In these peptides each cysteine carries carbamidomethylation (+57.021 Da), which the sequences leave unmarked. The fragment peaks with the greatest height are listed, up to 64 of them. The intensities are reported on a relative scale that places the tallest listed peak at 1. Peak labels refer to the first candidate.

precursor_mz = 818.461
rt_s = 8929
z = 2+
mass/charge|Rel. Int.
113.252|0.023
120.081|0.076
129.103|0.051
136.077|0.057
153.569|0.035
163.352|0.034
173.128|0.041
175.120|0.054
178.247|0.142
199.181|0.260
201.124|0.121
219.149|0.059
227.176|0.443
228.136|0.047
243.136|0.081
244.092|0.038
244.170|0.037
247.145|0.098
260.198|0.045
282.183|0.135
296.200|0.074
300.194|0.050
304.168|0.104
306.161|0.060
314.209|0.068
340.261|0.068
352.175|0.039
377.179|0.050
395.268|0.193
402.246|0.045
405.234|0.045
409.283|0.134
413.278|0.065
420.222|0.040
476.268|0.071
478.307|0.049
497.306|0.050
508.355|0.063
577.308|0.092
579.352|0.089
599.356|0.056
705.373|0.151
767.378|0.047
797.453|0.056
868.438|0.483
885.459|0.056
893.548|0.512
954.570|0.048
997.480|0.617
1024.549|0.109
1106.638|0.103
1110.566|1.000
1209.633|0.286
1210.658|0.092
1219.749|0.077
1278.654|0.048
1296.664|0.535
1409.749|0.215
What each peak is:
1110.566	y9
997.480	y8
1296.664	y11
868.438	y7
227.176	b2
1209.633	y10
199.181	a2
1409.749	y12
705.373	y6
282.183	int LSV-18
409.283	b4-18
201.124	int LS
243.136	int LE
296.200	int LLS-18
476.268	y4
314.209	int LLS
340.261	b3
413.278	int LLSV
508.355	b5-18
306.161	y2
136.077	immonium Y
175.120	y1
300.194	int LSV
1278.654	y11-18
405.234	y3
173.128	int LS-28
Best match: LLLSVLEYQTAVMR
Estimated confidence: confident, 99%
Alternatives: none
Modifications: none
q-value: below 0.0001
Source protein: Probable coatomer subunit beta' (copb-2, Q20168)
Residues: 586-599
Taxon: Caenorhabditis elegans
Precursor neutral mass: 1634.907 Da
Residues the ladder does not order: Q9-T10

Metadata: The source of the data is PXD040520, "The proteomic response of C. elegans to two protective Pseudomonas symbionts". Sample origin: Caenorhabditis elegans. The sample: material: whole body; genotype: wild type; treatment: Pseudomonas lurida MYb11; time: 12 h post L4 (young adult); medium: peptone-free medium plates. Digestion of the proteins employed trypsin. Instrument: Orbitrap Fusion Lumos; fragmentation: HCD.